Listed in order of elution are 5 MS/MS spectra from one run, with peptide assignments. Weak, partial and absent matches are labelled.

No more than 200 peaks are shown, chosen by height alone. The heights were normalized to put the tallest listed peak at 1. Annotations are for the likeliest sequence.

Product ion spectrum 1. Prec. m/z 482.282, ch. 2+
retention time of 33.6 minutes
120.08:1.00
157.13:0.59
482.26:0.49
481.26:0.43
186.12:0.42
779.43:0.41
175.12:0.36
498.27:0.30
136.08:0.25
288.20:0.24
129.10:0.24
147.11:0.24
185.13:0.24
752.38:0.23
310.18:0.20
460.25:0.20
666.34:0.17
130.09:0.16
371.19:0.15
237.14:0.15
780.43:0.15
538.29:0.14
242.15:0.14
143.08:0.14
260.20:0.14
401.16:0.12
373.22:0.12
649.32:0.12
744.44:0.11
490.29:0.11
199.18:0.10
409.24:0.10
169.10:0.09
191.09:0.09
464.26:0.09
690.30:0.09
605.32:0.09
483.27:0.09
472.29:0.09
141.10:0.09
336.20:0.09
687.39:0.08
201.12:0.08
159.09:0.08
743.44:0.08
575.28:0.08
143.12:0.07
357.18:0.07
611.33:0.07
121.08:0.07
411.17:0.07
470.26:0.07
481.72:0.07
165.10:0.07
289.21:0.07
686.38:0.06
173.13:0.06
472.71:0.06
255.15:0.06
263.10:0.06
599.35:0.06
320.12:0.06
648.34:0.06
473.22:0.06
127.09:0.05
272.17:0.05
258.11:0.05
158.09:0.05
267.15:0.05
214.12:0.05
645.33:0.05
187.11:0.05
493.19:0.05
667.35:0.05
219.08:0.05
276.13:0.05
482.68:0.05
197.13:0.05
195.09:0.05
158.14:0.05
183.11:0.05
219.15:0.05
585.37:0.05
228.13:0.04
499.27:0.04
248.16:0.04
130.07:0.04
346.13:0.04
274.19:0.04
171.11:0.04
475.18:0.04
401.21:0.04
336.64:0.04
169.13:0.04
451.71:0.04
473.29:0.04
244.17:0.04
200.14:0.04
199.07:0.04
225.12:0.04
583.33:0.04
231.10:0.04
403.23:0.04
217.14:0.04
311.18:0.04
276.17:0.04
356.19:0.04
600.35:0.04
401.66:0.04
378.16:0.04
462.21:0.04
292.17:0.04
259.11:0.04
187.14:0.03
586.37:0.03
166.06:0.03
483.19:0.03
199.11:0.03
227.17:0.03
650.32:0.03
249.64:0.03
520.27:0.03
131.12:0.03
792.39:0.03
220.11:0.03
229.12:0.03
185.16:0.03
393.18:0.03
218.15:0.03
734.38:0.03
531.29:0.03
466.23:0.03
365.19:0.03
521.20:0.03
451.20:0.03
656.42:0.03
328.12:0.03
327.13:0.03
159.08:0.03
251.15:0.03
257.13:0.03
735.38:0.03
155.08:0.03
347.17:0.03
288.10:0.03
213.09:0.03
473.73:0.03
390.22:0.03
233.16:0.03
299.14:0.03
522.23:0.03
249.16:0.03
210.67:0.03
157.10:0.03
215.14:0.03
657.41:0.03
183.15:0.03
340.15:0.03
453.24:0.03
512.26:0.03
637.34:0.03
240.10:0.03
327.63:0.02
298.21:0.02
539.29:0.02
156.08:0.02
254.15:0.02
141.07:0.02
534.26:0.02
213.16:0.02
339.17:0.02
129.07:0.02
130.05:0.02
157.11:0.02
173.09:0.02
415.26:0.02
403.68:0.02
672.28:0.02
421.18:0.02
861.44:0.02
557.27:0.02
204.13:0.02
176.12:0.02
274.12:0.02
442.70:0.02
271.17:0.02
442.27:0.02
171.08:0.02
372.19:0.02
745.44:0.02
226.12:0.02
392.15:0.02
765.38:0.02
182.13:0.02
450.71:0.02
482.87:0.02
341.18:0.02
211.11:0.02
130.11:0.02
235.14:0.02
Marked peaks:
  147.11 y(1) +K
  310.18 y(2) +Y
  409.24 y(3) +V
  538.29 y(4) +E
  666.34 y(5) +Q
  779.43 y(6) +L
  390.22 y(6)++
  185.13 b(2) +AL
  298.21 b(3) +L
  129.10 y(1)-H2O
  130.09 y(1)-NH3
  292.17 y(2)-H2O
  648.34 y(5)-H2O
  649.32 y(5)-NH3
  157.13 a(2)
  339.17 int. QEV-H2O
  357.18 int. QEV
  371.19 int. LQE
  470.26 int. LQEV
  136.08 Imm-Y
  158.14 a(2) isotope
  311.18 y(2) isotope
  372.19 int. LQE isotope
  539.29 y(4) isotope
  650.32 y(5)-NH3 isotope
  667.35 y(5) isotope
  780.43 y(6) isotope
Best match: ALLQEVYK
Conf.: 99%
Formula: C45H74N10O13
Calculated mass: 962.5437 Da
Protein: Nesprin-2 (SYNE2, Q8WXH0)
Position in protein: 4704-4711
Neutral mass: 962.549 Da
Peptide ends: one end was not made by the enzyme
Order not fixed by the main ion series: A1-L2

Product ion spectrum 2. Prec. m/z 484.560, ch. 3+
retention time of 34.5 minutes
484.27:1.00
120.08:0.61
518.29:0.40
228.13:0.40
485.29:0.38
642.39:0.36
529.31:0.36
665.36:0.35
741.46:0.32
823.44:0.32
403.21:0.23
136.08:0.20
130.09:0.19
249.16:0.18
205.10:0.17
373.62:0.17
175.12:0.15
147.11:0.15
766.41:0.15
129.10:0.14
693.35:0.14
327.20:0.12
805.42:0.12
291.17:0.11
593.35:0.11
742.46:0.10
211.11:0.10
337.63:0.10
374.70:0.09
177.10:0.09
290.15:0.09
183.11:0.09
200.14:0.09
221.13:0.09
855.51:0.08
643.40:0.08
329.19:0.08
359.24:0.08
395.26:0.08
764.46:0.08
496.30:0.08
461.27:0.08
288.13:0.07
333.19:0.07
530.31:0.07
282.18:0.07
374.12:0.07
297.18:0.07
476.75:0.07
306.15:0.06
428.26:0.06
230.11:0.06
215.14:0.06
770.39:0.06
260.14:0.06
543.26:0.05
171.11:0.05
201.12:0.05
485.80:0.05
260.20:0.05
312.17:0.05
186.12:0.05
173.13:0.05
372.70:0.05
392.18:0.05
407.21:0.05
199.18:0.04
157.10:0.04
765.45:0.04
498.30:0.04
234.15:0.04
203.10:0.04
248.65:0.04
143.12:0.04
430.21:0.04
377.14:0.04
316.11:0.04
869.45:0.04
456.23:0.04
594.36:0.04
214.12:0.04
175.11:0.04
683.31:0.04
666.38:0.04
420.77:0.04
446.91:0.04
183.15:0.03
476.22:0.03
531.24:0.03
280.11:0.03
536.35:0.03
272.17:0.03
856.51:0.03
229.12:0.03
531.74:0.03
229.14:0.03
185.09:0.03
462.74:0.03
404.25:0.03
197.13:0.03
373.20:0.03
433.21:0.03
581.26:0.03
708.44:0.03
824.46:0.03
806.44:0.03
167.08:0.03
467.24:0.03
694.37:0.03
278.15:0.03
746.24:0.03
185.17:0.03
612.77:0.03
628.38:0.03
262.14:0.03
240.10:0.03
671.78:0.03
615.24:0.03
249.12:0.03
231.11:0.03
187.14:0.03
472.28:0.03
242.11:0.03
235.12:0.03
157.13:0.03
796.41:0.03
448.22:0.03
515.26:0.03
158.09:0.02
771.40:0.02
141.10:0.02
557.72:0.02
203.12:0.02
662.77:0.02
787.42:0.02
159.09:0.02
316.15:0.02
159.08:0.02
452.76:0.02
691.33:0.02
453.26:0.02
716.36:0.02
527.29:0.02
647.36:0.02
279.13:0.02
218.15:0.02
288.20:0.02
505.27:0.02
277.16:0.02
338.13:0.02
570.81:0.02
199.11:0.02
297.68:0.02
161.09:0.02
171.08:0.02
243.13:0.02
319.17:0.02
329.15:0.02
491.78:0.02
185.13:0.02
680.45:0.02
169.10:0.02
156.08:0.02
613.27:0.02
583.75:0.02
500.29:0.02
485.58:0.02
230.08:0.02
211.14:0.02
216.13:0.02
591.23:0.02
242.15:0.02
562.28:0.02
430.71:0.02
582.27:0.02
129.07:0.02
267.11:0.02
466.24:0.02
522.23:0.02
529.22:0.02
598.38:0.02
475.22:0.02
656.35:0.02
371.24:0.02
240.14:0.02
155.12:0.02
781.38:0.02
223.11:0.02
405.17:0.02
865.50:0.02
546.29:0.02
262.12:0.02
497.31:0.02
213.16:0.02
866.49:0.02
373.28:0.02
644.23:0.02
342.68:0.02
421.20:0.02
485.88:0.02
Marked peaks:
  175.12 y(1) +R
  288.20 y(2) +L
  359.24 y(3) +A
  496.30 y(4) +H
  248.65 y(4)++
  593.35 y(5) +P
  297.18 y(5)++
  430.21 y(7)++ +D[Cation:Ca]I
  531.24 y(9)++ +SD
  612.77 y(10)++ +Y
  228.13 b(2) +NL
  746.24 b(6)
  158.09 y(1)-NH3
  421.20 y(7)-H2O++
  522.23 y(9)-H2O++
  211.11 b(2)-NH3
  200.14 a(2)
  136.08 Imm-Y
  229.14 b(2) isotope
  297.68 y(5)++ isotope
  430.71 y(7)++ isotope
  497.31 y(4) isotope
  531.74 y(9)++ isotope
  594.36 y(5) isotope
  613.27 y(10)++ isotope
Best match: NLYSDDIPHALR plus a calcium ion in place of two protons (+37.947 Da), site not determined
Conf.: 90%
Protein: Eukaryotic translation initiation factor 3 subunit E (EIF3E, P60228)
Position in protein: 60-71
Neutral mass: 1450.658 Da

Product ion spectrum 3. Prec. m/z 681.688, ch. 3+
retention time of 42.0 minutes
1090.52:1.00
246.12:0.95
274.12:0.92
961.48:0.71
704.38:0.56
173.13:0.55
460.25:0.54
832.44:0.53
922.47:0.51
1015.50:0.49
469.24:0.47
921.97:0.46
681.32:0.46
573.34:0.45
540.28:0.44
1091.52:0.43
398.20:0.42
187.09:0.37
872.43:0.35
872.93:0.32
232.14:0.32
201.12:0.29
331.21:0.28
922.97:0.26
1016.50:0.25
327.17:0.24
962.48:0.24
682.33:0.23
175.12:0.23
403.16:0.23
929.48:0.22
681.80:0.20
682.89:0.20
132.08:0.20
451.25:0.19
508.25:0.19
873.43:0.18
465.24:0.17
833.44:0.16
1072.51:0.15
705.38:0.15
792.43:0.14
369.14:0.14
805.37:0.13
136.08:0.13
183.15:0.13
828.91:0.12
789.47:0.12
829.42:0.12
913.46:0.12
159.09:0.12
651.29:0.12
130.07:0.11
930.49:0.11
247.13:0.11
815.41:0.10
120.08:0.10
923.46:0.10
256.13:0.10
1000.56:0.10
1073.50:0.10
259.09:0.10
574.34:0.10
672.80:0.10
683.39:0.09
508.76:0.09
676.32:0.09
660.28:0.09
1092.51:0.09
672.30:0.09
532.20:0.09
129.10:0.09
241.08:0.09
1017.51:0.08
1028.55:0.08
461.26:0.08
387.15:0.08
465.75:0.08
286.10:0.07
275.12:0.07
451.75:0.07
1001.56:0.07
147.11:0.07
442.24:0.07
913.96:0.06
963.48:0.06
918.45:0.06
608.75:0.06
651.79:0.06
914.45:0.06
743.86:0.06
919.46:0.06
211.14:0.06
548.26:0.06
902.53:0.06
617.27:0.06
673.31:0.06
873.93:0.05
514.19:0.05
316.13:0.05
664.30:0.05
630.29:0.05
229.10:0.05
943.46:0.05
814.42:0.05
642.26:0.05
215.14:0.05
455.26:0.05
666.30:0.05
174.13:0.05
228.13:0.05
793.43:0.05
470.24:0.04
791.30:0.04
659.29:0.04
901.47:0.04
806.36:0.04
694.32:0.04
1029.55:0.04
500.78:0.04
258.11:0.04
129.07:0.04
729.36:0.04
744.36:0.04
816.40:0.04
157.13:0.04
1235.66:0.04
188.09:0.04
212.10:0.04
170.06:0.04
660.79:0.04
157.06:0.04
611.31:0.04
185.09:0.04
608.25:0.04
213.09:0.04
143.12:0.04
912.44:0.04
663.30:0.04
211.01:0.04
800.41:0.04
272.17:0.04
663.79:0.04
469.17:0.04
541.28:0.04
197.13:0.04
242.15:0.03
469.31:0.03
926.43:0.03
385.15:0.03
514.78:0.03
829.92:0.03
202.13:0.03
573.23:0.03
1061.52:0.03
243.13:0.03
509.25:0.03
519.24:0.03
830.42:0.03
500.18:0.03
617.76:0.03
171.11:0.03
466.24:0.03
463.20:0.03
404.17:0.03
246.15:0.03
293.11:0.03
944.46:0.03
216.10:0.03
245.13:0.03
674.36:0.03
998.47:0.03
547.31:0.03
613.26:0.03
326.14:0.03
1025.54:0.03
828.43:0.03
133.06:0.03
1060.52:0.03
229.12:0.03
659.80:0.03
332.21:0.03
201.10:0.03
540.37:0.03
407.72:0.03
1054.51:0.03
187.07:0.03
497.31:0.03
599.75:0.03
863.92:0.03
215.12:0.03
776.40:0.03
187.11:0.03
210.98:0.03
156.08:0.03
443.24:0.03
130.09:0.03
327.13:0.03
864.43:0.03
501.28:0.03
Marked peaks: nothing assigned
Best match: none found
Neutral mass: 2042.042 Da

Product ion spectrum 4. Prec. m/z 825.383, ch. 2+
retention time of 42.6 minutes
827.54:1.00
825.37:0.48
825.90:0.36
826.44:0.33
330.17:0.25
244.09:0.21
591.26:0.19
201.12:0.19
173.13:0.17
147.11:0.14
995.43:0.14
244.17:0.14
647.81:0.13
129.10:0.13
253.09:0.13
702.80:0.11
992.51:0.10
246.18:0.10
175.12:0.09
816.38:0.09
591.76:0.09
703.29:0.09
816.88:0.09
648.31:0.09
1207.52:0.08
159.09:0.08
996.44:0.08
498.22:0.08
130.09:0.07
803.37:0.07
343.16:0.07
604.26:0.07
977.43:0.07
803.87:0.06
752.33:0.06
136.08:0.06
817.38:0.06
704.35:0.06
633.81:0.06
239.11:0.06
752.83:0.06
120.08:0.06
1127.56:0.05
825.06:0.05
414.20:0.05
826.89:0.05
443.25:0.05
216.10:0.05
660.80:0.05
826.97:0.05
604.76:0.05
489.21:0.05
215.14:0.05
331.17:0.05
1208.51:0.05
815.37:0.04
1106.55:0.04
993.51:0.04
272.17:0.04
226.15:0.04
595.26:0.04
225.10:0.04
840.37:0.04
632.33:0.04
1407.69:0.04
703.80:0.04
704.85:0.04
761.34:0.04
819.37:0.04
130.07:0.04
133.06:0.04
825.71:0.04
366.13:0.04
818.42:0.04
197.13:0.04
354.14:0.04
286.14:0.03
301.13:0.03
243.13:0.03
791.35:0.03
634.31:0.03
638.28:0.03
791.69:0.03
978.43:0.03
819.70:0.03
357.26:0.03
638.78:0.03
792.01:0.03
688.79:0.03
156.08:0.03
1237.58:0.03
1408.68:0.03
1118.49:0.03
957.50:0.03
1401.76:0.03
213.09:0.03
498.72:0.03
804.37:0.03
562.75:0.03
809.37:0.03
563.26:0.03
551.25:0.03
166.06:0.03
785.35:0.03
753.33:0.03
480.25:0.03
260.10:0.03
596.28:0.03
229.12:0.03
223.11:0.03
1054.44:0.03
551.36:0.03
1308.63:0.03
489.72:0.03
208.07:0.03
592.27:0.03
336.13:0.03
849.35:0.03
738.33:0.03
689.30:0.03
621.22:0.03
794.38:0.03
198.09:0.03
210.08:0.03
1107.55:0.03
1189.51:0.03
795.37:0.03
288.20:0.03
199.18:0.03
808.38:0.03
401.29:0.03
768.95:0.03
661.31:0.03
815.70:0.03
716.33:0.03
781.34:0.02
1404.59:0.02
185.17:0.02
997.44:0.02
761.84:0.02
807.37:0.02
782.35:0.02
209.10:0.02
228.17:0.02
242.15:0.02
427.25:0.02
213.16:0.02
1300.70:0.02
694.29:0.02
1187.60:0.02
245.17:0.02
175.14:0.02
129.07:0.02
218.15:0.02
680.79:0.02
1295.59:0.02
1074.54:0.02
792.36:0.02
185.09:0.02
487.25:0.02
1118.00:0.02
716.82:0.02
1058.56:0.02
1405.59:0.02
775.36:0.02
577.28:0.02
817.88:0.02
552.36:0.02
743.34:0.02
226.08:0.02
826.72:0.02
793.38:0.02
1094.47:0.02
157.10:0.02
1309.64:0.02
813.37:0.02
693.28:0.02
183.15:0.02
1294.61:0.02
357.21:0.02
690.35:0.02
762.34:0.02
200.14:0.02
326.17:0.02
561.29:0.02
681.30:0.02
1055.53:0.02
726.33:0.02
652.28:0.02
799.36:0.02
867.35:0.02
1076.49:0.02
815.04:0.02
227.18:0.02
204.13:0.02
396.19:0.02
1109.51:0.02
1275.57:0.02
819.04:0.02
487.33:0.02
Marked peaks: nothing assigned
Best match: none found
Neutral mass: 1648.751 Da

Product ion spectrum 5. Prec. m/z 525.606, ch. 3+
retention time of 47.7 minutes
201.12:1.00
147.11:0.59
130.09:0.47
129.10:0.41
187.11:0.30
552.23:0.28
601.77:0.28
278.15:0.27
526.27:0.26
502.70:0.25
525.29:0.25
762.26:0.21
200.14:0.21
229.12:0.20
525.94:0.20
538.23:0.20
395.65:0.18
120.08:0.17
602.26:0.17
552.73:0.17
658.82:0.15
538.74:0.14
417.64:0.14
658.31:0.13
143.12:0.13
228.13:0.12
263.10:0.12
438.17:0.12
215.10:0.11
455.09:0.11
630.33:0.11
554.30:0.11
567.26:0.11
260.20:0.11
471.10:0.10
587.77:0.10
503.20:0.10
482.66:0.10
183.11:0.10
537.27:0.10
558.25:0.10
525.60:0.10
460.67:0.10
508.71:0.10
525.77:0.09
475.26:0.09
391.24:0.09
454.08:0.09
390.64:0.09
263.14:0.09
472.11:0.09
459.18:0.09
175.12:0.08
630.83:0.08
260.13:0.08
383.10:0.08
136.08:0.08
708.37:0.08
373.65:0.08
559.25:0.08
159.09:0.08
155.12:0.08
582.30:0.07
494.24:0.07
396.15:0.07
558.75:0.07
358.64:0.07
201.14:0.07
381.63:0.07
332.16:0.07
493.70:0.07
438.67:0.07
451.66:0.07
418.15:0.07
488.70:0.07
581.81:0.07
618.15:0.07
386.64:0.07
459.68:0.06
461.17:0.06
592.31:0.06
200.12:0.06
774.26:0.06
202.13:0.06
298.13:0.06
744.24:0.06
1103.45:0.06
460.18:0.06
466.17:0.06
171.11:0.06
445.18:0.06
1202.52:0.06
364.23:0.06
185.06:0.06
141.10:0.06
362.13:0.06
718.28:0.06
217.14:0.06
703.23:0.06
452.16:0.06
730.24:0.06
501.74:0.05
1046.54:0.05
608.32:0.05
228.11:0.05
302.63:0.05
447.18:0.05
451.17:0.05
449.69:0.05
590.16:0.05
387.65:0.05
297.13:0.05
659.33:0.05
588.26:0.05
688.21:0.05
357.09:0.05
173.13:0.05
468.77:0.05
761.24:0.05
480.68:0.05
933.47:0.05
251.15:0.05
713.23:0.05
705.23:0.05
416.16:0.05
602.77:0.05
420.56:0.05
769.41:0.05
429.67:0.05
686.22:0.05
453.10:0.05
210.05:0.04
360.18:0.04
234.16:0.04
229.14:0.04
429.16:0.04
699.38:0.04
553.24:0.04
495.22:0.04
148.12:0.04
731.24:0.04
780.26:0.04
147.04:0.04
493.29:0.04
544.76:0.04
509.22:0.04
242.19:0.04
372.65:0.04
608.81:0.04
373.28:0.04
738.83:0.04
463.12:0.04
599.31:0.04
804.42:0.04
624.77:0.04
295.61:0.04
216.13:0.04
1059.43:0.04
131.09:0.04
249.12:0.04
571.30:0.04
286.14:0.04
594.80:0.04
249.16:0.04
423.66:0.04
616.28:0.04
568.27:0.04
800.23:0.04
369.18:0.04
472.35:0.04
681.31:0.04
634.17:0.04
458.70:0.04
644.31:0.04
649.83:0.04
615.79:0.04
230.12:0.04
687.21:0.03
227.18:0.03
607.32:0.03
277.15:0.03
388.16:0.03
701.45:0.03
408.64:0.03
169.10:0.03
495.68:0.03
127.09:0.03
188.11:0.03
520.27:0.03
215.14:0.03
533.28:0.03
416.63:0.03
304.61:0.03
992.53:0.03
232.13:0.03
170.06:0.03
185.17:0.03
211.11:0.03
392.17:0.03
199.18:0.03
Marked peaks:
  147.11 y(1) +K
  260.20 y(2) +I
  373.28 y(3) +L
  472.35 y(4) +V
  533.28 y(9)++
  581.81 y(10)++ +P
  630.33 y(11)++ +P
  420.56 y(11)+++
  215.10 b(2) +DV
  1103.45 b(10)
  1202.52 b(11) +V
  129.10 y(1)-H2O
  130.09 y(1)-NH3
  242.19 y(2)-H2O
  187.11 a(2)
  525.60 precursor+++
  131.09 y(1)-NH3 isotope
  148.12 y(1) isotope
  188.11 a(2) isotope
  582.30 y(10)++ isotope
  630.83 y(11)++ isotope
Best match: DVTPPPETEVVLIK with a calcium ion in place of two protons (+37.947 Da); the site is not settled
Conf.: 90%
Protein: Microtubule-associated protein 4 (MAP4, P27816)
Position in protein: 519-532
Neutral mass: 1573.796 Da

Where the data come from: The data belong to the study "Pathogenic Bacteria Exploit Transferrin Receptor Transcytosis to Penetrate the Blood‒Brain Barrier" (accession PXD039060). Species sampled: Homo sapiens. Experimental condition: strain: HBMEC (human brain microvascular endothelial cells). Proteins were subjected to digestion with trypsin. The fragmentation method was HCD, and the measurements were made on Q Exactive HF.